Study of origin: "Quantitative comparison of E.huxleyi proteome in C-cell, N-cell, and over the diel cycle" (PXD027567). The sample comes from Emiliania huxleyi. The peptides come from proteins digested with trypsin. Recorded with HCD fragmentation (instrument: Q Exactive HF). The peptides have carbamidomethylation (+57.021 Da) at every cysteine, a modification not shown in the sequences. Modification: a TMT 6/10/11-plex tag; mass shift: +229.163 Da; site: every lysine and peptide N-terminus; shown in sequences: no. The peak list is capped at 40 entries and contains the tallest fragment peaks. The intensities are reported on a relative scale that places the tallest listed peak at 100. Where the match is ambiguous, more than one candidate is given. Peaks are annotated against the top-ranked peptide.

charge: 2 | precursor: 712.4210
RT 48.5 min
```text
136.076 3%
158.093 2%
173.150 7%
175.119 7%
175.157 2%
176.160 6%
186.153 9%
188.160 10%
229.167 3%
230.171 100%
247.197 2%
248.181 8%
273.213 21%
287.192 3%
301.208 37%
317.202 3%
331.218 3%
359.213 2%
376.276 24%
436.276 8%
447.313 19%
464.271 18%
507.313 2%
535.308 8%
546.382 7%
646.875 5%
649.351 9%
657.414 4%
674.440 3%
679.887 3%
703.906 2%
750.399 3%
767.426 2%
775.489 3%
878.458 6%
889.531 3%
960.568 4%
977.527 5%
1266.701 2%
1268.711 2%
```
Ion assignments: 376.276 [y1], 447.313 [y2], 546.382 [y3], 674.440 [y4], 775.489 [y5], 889.531 [y6], 960.568 [y7], 301.208 [b1], 464.271 [b2], 535.308 [b3], 649.351 [b4], 750.399 [b5], 878.458 [b6], 977.527 [b7], 657.414 [y4-NH3], 273.213 [a1], 436.276 [a2], 507.313 [a3], 703.906 [parent-NH3²⁺], 136.076 [Y immonium], 230.171 [intact tag]
Call: AYANTQVAK
Estimated confidence: very strong, 99%
Elemental formula: C58[13C]8H108N14[15N]2O18 | Mass error: +2.7 ppm | Bonds covered: 8 of 8 | Source protein: B30.2/SPRY domain-containing protein (EHUX00137_LOCUS26241, A0A7S3SSY6) | Measured neutral mass: 1422.827 Da | Order not shown by the fragments: none